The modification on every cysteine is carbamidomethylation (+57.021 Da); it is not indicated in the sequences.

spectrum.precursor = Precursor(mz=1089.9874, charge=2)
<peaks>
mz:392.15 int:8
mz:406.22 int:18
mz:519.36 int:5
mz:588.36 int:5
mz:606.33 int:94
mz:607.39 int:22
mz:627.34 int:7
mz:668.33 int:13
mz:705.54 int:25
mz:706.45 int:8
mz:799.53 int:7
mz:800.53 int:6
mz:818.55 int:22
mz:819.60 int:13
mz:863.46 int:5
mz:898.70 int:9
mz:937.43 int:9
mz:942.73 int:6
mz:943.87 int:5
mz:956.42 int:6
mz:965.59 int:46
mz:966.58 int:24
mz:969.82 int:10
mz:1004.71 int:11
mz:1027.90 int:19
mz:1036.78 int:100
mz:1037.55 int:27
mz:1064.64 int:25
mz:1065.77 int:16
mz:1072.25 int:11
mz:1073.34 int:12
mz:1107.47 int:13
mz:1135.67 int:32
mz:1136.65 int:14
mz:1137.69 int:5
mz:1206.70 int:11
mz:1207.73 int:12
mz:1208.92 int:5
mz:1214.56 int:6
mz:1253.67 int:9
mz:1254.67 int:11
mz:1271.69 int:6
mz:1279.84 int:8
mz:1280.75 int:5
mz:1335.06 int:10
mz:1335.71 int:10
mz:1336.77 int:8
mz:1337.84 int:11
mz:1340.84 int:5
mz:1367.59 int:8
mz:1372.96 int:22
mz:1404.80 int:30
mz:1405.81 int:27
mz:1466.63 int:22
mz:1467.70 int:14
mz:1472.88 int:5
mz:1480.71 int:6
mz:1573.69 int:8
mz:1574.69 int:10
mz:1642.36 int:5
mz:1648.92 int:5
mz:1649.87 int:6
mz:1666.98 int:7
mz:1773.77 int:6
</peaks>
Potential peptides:
1. FEFDECEAAVM[+31.9898]LVSLGSSR [tentative]
Measured neutral mass: 2177.960 Da
Peak annotations: 606.33 = y6, 705.54 = y7, 607.39 = y6 isotope, 818.55 = y8, 406.22 = y4 or b3-H2O, 668.33 = b5, 819.60 = y8 isotope, 706.45 = y7 isotope, 1573.69 = b13, 1773.77 = b15, 588.36 = y6-H2O, 519.36 = y5

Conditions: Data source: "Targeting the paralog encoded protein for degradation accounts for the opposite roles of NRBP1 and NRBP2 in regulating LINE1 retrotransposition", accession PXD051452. Material from Homo sapiens was analysed. The peptides result from digestion with trypsin. Fragments were measured at unit resolution, so match them within 0.5 m/z.